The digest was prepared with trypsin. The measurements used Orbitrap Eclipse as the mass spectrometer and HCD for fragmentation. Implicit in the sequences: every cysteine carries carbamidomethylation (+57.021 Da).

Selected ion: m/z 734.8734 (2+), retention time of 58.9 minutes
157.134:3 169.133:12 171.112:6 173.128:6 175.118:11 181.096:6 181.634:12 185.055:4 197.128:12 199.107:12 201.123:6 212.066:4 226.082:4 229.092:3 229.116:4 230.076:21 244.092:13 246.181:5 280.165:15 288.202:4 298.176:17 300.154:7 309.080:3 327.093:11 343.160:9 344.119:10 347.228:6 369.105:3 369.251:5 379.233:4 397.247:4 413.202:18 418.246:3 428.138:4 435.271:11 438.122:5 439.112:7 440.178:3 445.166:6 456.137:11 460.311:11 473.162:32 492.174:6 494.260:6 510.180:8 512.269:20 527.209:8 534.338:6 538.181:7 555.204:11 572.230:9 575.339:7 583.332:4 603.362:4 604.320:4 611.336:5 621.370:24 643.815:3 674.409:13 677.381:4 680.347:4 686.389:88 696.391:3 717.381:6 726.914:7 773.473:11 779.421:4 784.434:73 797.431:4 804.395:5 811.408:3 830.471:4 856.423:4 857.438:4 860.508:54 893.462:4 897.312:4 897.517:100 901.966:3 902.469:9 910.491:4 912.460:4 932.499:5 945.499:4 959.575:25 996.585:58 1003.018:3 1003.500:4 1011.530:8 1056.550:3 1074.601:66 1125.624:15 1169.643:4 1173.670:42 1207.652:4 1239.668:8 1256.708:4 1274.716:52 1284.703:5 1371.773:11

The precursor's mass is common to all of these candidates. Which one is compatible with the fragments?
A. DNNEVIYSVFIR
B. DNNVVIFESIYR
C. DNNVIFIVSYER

(A)
b and y ion matches: 14 for A, 5 for B and 5 for C.

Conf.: secure, 99%
Peaks accounted for: y1 175.118 | b2-H2O 212.066 | b2 230.076 | y2 288.202 | b3-NH3 327.093 | int(NEV) 343.160 | b3 344.119 | y3-NH3 418.246 | y3 435.271 | a4 445.166 | b4-NH3 456.137 | b4 473.162 | y4 534.338 | b5-NH3 555.204 | b5 572.230 | y5-H2O 603.362 | y10-H2O 2+ 611.336 | y5 621.370 | y6 784.434 | y7 897.517 | y8 996.585 | y9 1125.624 | y10 1239.668